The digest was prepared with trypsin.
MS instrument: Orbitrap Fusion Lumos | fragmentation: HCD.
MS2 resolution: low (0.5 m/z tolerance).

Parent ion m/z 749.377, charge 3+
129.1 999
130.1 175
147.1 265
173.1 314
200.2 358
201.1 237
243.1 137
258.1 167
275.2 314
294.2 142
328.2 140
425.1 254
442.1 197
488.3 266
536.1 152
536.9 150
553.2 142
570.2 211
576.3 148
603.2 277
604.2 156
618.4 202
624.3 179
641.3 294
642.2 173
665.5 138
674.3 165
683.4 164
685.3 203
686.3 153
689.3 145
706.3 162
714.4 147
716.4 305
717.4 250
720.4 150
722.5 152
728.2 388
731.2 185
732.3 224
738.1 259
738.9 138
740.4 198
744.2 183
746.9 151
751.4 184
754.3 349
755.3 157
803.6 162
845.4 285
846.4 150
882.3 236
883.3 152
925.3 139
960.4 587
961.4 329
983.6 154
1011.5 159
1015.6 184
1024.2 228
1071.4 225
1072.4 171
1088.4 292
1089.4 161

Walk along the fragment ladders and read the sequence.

At charge 3+, a precursor m/z of 749.377 gives a neutral mass of 2245.109 Da.

y series read C-terminus first; origin at water plus a proton (19.018):
y1 147.1: +128.1 = K/Q
y2 275.2: +128.1 = K/Q
y4 488.3: +213.1 = a gap consistent with G + R, or N + V
y5 603.2: +114.9 = D
y6 716.4: +113.2 = L/I
y7 845.4: +129.0 = E
y8 960.4: +115.0 = D
From the final y ion to the full peptide (MH+): 1285.7 = an unread stretch

With a proton (1.007) as the starting point, the b ladder from the N-terminus reads:
b2 200.2: +199.2 = a gap consistent with A + K/Q
b3 328.2: +128.0 = K/Q
b4 442.1: +113.9 = N
b5 570.2: +128.1 = K/Q
b6 641.3: +71.1 = A
b7 754.3: +113.0 = L/I
b8 882.3: +128.0 = K/Q
b9 1011.5: +129.2 = E

Given the precursor mass, the b ion at 1011.5 and the y ion at 960.4 break bonds that are 275.2 apart: a gap consistent with C(+57.02) + D, or F + K/Q, or K/Q + M(+15.99)

Together the steps give {199.2}(K/Q)N(K/Q)AL(K/Q)E{275.2}DELD{213.1}(K/Q)(K/Q), with each open stretch written as its mass. Mass does not tell L from I, so L stands for either.

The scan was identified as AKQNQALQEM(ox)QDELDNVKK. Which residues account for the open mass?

AK accounts for the 199.2 gap (calc. 199.132).
M(ox)Q accounts for the 275.2 gap (calc. 275.094).
NV accounts for the 213.1 gap (calc. 213.111).
Total: 2245.101 Da calculated, 2245.109 Da from the precursor.

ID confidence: 99%
Annotated peaks: y1-H2O at 129.1, y1 at 147.1, b2 at 200.2, y2-NH3 at 258.1, y2 at 275.2, b3 at 328.2, b4-NH3 at 425.1, b4 at 442.1, y4 at 488.3, b5-NH3 at 553.2, b5 at 570.2, y5 at 603.2, y10^2 at 618.4, b6 at 641.3, y6 at 716.4, y12^2 at 746.9, b7 at 754.3, b7 M+1 at 755.3, y13^2 at 803.6, y7 at 845.4, y7 M+1 at 846.4, b8 at 882.3, b8 M+1 at 883.3, y8 at 960.4, y8 M+1 at 961.4, b9 at 1011.5, y17^2 at 1024.2, y9-NH3 at 1071.4, y9-NH3 M+1 at 1072.4, y9 or y18^2 at 1088.4